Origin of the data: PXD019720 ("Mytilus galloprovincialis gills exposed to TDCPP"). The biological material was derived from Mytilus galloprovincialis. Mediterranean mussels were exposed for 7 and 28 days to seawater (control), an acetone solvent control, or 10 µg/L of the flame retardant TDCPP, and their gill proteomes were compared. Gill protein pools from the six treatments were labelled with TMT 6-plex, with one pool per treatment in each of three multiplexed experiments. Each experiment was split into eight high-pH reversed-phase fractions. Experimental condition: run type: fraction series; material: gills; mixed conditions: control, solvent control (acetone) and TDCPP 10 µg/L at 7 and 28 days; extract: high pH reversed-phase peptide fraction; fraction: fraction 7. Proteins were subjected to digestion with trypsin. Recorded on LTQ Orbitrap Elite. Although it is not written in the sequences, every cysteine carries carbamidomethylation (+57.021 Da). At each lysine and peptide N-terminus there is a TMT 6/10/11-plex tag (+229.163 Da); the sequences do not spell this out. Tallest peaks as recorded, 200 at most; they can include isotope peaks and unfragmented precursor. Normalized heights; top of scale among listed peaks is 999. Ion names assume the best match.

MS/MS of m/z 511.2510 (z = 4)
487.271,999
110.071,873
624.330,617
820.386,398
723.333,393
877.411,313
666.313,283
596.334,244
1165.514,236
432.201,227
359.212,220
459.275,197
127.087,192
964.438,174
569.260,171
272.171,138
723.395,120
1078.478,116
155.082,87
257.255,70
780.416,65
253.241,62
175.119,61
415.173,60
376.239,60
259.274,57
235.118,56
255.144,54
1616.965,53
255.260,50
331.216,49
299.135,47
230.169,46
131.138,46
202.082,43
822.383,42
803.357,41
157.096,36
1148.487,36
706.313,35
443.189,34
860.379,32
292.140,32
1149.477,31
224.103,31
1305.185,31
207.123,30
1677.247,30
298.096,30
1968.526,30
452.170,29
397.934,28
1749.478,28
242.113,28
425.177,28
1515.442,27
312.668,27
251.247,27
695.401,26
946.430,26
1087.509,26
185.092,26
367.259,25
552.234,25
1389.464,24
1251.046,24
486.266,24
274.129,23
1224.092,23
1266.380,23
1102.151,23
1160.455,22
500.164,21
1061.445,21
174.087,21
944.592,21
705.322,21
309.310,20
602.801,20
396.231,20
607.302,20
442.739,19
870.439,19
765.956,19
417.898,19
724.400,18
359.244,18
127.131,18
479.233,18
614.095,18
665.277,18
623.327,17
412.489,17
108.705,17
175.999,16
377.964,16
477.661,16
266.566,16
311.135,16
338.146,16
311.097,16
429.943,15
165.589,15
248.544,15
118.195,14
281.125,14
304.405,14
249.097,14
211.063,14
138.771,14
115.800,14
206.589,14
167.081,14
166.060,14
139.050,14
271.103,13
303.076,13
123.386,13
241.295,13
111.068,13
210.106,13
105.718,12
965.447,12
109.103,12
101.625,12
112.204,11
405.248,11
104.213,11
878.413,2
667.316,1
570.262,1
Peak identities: 175.12 -> y1, 272.17 -> y2, 432.20 -> y3, 569.26 -> y4, 666.31 -> y5, 723.33 -> y6, 820.39 -> y7, 877.41 -> y8, 964.44 -> y9, 1078.48 -> y10, 1165.51 -> y11, 359.21 -> b1, 487.27 -> b2, 624.33 -> b3, 312.67 -> b3^2, 723.40 -> b4, 780.42 -> b5, 255.14 -> y2-17, 415.17 -> y3-17, 552.23 -> y4-17, 706.31 -> y6-17, 803.36 -> y7-17, 860.38 -> y8-17, 946.43 -> y9-18, 1148.49 -> y11-17, 607.30 -> b3-17, 602.80 -> b10-18^2, 331.22 -> a1, 459.28 -> a2, 596.33 -> a3, 695.40 -> a4, 127.09 -> int. GP-28, 155.08 -> int. GP, 157.10 -> int. VG, 167.08 -> int. PS-18, 174.09 -> int. SN-28, 185.09 -> int. PS, 202.08 -> int. SN, 207.12 -> int. PH-28, 224.10 -> int. GPS-18, 235.12 -> int. PH, 242.11 -> int. GPS, 281.13 -> int. PSN-18, 292.14 -> int. GPH, 298.10 -> int. HC, 299.14 -> int. PSN, 443.19 -> int. PSNSG, 452.17 -> int. GPHC, 110.07 -> immonium H, 230.17 -> whole tag, 127.13 -> reporter, 131.14 -> reporter, 570.26 -> y4 13C, 667.32 -> y5 13C, 724.40 -> b4 13C, 878.41 -> y8 13C, 965.45 -> y9 13C
Hits:
- EQHVGPSNSGPGPHCPR	99%
Modifications: only the fixed ones
Calculated mass: 2040.9751 Da
Intensity explained: 81%
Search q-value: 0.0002